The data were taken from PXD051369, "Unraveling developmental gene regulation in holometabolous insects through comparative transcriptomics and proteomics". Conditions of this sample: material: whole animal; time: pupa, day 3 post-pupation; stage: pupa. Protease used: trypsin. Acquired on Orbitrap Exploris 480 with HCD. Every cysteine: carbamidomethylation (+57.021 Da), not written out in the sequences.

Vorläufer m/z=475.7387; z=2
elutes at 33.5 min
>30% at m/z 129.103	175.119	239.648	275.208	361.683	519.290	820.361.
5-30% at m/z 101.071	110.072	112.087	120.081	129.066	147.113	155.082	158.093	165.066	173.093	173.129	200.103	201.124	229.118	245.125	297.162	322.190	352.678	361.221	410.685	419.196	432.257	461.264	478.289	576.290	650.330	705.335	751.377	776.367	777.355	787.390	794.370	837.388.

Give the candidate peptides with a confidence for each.
#1 AGATMSVSAR | 0.99

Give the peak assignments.
101.071,a2
112.087,immonium R-NH3
129.066,b2
158.093,y1-NH3
175.119,y1
200.103,b3
419.196,internal-TMSV
432.257,y4
519.290,y5
650.330,y6
751.377,y7
776.367,b9

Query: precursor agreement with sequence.
The m/z should be 475.7398 in theory, so the error is -2.4 ppm.

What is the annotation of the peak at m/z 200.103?
m/z 200.103 corresponds to b3, i.e. the first 3 residues (AGA), charge 1+.